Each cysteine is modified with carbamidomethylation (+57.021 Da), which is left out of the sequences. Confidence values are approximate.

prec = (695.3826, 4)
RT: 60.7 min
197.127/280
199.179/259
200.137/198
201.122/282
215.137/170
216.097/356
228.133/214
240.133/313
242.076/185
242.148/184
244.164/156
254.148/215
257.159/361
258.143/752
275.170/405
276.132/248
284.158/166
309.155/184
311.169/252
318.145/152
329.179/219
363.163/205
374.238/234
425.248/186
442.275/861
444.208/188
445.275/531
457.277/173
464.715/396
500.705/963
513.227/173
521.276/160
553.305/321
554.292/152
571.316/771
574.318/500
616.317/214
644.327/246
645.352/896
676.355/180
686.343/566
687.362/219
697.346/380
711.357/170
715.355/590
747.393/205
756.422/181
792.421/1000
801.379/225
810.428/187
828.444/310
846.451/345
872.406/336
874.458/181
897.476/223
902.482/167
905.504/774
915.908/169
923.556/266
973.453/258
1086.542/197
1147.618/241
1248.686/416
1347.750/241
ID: TAVDSGIALLTNFQVTK(+114.03)LFAEAVQK
Probability: 90%
Modifications: glutarylation on K17
Matched intensity: 47%
Bonds covered: 13 of 24
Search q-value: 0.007
Order taken from the database: T1-I7, L10-Q14, Q24-K25
Ions assigned:
197.127/280 "unassigned"
199.179/259 "unassigned"
200.137/198 "unassigned"
201.122/282 "unassigned"
215.137/170 "unassigned"
216.097/356 "unassigned"
228.133/214 "unassigned"
240.133/313 "unassigned"
242.076/185 "unassigned"
242.148/184 "internal GIA"
244.164/156 "a3+"
254.148/215 "b3-H2O+"
257.159/361 "y2-H2O+"
258.143/752 "y2-NH3+"
275.170/405 "y2+"
276.132/248 "unassigned"
284.158/166 "unassigned"
309.155/184 "unassigned"
311.169/252 "internal LTN-H2O"
318.145/152 "unassigned"
329.179/219 "internal LTN"
363.163/205 "internal TNF"
374.238/234 "y3+"
425.248/186 "unassigned"
442.275/861 "unassigned"
444.208/188 "unassigned"
445.275/531 "y4+"
457.277/173 "unassigned"
464.715/396 "unassigned"
500.705/963 "unassigned"
513.227/173 "b6-H2O+"
521.276/160 "unassigned"
553.305/321 "unassigned"
554.292/152 "unassigned"
571.316/771 "unassigned"
574.318/500 "y5+"
616.317/214 "unassigned"
644.327/246 "b7+"
645.352/896 "y6+"
676.355/180 "unassigned"
686.343/566 "unassigned"
687.362/219 "a8+"
697.346/380 "b8-H2O+"
711.357/170 "unassigned"
715.355/590 "b8+"
747.393/205 "unassigned"
756.422/181 "unassigned"
792.421/1000 "y7+"
801.379/225 "unassigned"
810.428/187 "b9-H2O+"
828.444/310 "b9+"
846.451/345 "unassigned"
872.406/336 "unassigned"
874.458/181 "unassigned"
897.476/223 "unassigned"
902.482/167 "unassigned"
905.504/774 "y8+"
915.908/169 "unassigned"
923.556/266 "unassigned"
973.453/258 "unassigned"
1086.542/197 "unassigned"
1147.618/241 "y9+"
1248.686/416 "y10+"
1347.750/241 "y11+"

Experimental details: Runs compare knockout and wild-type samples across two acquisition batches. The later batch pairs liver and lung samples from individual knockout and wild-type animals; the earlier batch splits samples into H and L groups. Recorded for this sample: genotype: wild type. Proteolysis: trypsin. Fragmentation: HCD.